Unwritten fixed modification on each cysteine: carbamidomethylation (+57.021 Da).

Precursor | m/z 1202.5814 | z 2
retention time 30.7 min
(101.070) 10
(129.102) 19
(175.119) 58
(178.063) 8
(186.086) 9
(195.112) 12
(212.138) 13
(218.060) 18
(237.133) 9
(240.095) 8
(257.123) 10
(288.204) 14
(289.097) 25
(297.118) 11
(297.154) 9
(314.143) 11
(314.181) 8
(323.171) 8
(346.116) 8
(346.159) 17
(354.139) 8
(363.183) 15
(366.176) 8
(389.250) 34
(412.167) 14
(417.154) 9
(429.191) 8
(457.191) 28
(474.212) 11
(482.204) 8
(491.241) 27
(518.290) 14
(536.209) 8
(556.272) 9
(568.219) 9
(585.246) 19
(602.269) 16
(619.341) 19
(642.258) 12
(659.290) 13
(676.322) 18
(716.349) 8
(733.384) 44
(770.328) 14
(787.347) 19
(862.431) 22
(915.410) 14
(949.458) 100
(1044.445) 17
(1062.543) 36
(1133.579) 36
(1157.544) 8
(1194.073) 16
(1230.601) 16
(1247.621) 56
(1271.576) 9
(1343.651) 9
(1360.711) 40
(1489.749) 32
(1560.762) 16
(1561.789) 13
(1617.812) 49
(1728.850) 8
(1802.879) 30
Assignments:
175.119,y1+ +R
288.204,y2+ +L
389.250,y3+ +T
518.290,y4+ +E
619.341,y5+ +T
733.384,y6+ +N
862.431,y7+ +E
949.458,y8+ +S
1062.543,y9+ +I
1133.579,y10+ +A
1247.621,y11+ +N
1360.711,y12+ +I
1489.749,y13+ +E
1560.762,y14+ +A
1617.812,y15+ +G
1802.879,y17+ +GQ
346.159,b3+ +KGC
474.212,b4+ +Q
602.269,b5+ +Q
659.290,b6+ +G
787.347,b7+ +Q
915.410,b9+ +GA
1044.445,b10+ +E
1157.544,b11+ +I
1271.576,b12+ +N
716.349,y6-NH3+
1230.601,y11-NH3+
1728.850,y16-NH3+
457.191,b4-NH3+
585.246,b5-NH3+
642.258,b6-NH3+
770.328,b7-NH3+
1194.073,precursor-NH3++
186.086,internal-QG
218.060,internal-GC
257.123,internal-QQ
289.097,internal-CQ
346.116,internal-GCQ
417.154,internal-CQQ
101.070,imm(Q)
Interpretation: KGCQQGQGAEINAISENTETLR
Confidence in the match: 99%
PTMs: only the fixed ones
Chemical formula: C96H162N32O38S
Error: +1.4 ppm
Backbone bonds with an ion: 19 of 21
Observed mass: 2403.148 Da
Order taken from the database: K1-C3

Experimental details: The sample: run type: standard. Precursors were fragmented using HCD. No biological sample was used; the peptides were synthesised.